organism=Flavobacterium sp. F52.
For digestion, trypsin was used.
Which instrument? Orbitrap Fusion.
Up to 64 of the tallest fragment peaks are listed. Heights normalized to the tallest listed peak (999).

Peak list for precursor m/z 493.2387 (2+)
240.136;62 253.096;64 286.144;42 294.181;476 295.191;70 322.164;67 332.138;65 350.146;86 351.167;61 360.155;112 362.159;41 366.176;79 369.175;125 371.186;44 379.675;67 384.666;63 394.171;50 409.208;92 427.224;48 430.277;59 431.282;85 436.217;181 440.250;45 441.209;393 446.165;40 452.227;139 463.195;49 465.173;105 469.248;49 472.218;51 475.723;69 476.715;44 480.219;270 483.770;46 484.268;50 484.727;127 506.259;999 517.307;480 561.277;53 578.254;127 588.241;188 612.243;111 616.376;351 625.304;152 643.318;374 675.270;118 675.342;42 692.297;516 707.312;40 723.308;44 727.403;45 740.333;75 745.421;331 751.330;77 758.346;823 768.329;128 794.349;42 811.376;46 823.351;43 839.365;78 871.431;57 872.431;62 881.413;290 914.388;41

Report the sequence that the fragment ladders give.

The neutral mass is 984.463 Da for the 2+ precursor at m/z 493.2387.

The y series goes from the C-terminus, and its starting value is water plus a proton (19.018):
y2 294.181: +275.163 = possibly F + K (order not shown)
y3 409.208: +115.027 = D
y4 506.259: +97.051 = P
y5 643.318: +137.059 = H
y6 758.346: +115.028 = D
y7 871.431: +113.085 = L/I
End of the y ladder to MH+: 114.04 = N

b series, read from the N-terminus, starting from a proton (1.007):
b? 480.219: +479.212 = unidentified residues
b? 692.297: +212.078 = possibly D + P (order not shown)
b? 839.365: +147.068 = F
Step from the final b ion to the whole peptide (MH+ - H2O): 128.09 = K

Match: NIDHPDFK, calculated mass 984.466 Da. The ladders do not distinguish L from I.

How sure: 0.99
Matched peaks:
* 294.181 = y2
* 322.164 = y5 2+
* 350.146 = internal DHP
* 360.155 = internal PDF
* 366.176 = internal IDH
* 379.675 = y6 2+
* 409.208 = y3
* 436.217 = y7 2+
* 452.227 = a4
* 463.195 = b4-NH3
* 465.173 = internal DHPD
* 480.219 = b4
* 484.727 = precursor-NH3 2+
* 506.259 = y4
* 625.304 = y5-H2O
* 643.318 = y5
* 675.270 = b6-NH3
* 692.297 = b6
* 740.333 = y6-H2O
* 758.346 = y6
* 811.376 = a7
* 839.365 = b7
* 871.431 = y7
* 872.431 = y7 iso1